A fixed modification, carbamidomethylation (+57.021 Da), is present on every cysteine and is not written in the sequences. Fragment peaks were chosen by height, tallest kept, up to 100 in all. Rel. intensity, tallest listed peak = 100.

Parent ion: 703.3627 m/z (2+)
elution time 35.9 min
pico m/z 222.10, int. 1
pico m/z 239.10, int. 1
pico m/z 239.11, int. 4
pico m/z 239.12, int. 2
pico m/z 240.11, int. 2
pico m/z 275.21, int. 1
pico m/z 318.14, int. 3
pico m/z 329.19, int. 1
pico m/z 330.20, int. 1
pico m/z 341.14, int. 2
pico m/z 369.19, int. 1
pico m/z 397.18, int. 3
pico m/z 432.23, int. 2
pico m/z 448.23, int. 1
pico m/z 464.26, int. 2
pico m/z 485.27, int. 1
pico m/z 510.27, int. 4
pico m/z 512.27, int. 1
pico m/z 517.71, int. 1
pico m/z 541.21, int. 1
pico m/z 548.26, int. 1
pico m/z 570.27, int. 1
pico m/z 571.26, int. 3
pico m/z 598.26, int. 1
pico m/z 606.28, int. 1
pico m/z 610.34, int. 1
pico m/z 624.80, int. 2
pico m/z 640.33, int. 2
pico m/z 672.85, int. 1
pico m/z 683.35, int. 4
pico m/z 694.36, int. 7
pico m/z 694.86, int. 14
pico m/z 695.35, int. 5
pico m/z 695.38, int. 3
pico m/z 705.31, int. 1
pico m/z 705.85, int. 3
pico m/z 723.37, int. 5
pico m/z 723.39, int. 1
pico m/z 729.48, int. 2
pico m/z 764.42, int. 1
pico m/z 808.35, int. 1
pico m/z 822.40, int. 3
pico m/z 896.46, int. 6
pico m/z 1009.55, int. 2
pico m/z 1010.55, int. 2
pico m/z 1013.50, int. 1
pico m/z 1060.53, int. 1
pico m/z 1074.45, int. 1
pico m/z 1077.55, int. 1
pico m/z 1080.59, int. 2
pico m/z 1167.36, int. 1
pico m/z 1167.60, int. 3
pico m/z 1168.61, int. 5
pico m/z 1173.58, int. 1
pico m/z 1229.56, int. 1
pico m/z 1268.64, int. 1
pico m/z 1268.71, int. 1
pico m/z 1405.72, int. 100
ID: HTSALVNIN[-17.0265]GSPGR (confidence 70%)
Neutral mass: 1404.711 Da
Interpreted peaks: 239.11 b2; 329.19 y3; 369.19 a4; 397.18 b4; 510.27 b5; 570.27 y6; 683.35 y7; 694.36 precursor-H2O++; 694.86 precursor-NH3++; 723.37 b7; 896.46 y9; 1009.55 y10; 1010.55 y10 13C; 1077.55 b11; 1080.59 y11; 1167.60 y12; 1268.64 y13; 1405.72 precursor

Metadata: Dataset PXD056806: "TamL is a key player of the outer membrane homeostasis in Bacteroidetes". The sample analysed here came from Flavobacterium johnsoniae. The sample: medium: CYE medium. Proteins were proteolysed with trypsin. Acquired on timsTOF Pro.